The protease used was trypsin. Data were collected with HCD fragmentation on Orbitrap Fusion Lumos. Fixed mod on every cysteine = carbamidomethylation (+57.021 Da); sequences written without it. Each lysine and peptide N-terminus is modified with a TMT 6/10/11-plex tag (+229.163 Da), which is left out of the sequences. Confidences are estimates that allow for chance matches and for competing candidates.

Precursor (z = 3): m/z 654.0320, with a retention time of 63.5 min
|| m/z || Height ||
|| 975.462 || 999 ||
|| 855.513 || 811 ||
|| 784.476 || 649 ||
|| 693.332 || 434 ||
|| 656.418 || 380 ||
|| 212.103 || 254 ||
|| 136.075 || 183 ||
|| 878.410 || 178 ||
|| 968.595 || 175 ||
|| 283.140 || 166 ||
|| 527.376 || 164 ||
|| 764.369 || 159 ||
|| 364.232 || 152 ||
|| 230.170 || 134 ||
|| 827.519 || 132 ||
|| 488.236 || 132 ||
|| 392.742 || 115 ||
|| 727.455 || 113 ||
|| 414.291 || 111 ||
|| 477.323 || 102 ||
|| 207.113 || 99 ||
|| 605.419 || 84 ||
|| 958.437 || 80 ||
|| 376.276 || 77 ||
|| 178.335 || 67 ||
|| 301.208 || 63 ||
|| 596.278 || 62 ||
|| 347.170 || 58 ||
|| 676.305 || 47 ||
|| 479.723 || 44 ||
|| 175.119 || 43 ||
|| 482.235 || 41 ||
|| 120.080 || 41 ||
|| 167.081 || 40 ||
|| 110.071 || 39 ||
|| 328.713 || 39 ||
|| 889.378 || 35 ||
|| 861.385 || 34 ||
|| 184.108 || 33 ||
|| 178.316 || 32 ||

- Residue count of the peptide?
  It has 13 residues.

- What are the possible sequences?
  {"ALEIAQEM(+15.99)NIPEK": 0.95}

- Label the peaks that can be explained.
    230.170 cleaved tag
  301.208 b1
  376.276 y1
  414.291 b2
  656.418 b4
  727.455 b5
  827.519 a6
  855.513 b6

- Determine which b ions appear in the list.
  b1, b2, b4, b5 and b6.

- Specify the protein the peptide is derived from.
  Pogo transposable element with KRAB domain (POGK, Q9P215), residues 289 to 301.